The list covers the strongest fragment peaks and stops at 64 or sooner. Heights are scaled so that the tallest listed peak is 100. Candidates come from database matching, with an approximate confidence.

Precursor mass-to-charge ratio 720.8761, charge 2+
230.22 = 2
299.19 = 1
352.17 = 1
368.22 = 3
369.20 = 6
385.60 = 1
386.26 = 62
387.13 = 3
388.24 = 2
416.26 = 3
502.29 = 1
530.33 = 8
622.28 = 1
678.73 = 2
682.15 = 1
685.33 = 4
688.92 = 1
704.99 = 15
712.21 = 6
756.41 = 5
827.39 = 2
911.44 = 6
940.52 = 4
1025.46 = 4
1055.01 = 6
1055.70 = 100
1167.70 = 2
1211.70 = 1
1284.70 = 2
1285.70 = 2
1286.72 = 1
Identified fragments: {"b7": 1055.70, "y3": 386.26, "b2": 530.33, "y8": 911.44, "y3-NH3": 369.20, "b4": 756.41, "y9": 1025.46, "b6": 940.52, "y6": 685.33, "b1": 416.26, "y3-H2O": 368.22, "y3 13C": 387.13, "b5": 827.39, "a2": 502.29}
Proposed peptides: {"[TMT6plex]-WNPEAIDPNR": "99%"}
Mods: a TMT 6/10/11-plex tag on the N-terminus; Chemical formula: C61[13C]4H98N17[15N]O19; Calculated monoisotopic mass: 1439.7360 Da; Error: +1.1 ppm; Backbone bonds with an ion: 6 of 9; Taxon: Paratrimastix pyriformis; Precursor neutral mass: 1439.738 Da

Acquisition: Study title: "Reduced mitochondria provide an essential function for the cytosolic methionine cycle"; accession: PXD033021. Sample source (organism): Paratrimastix pyriformis. The sample: material: cells; tmt channels: differential centrifugation subcellular fractions (LOPIT). The proteins underwent trypsin digestion. Mass spectrometer: Orbitrap Fusion. Fragmentation method: CID. The fragment scans are low resolution (about ±0.5 m/z).